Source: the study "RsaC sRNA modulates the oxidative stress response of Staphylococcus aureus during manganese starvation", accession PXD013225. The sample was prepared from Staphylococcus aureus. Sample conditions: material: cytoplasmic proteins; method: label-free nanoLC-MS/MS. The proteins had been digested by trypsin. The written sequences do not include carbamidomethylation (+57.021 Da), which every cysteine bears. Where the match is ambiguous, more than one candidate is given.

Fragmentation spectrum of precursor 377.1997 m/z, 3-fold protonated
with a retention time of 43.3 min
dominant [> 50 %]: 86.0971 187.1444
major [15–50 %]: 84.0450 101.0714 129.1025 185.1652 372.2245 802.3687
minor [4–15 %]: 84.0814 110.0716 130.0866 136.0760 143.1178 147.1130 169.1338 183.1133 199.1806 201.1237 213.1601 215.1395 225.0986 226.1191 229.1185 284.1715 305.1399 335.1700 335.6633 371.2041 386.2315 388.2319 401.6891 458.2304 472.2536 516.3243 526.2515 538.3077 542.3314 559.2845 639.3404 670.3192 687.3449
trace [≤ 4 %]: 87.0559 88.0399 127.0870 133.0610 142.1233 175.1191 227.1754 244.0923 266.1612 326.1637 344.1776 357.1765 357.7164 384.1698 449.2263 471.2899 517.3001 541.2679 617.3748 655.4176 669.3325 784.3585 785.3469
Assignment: TLLDQSTSHK
Probability correct: 0.99
Molecular formula: C47H80N14O18
Theoretical neutral mass: 1128.5775 Da
Precursor mass error: -0.2 ppm
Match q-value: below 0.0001
Neutral mass: 1128.577 Da
Stretches of unproven order: T1-L2
Matched peaks:
187.1444 → a2
86.0971 → L/I immonium
129.1025 → y1-H2O
802.3687 → y7
84.0450 → Q-NH3 immonium
101.0714 → Q immonium
199.1806 → LL-CO internal
215.1395 → b2
559.2845 → y5
84.0814 → K-NH3 immonium
147.1130 → y1
458.2304 → y8²⁺
335.6633 → y6-NH3²⁺
670.3192 → y6-NH3
229.1185 → LD internal
687.3449 → y6
201.1237 → LD-CO internal
472.2536 → y4
130.0866 → y1-NH3
110.0716 → H immonium
371.2041 → y3
284.1715 → y2
225.0986 → SH internal
401.6891 → y7²⁺
335.1700 → y6-H2O²⁺
344.1776 → y6²⁺
244.0923 → DQ internal
88.0399 → D immonium
785.3469 → y7-NH3
266.1612 → y2-H2O
669.3325 → y6-H2O
541.2679 → y5-H2O
227.1754 → LL internal
784.3585 → y7-H2O
357.1765 → LDQ internal
449.2263 → y8-H2O²⁺
Apparently also in the isolation window: VIAVPQK (2+, m/z 377.74): b2 213.1601, y3 372.2245, y4 471.2899, y5 542.3314, y6 655.4176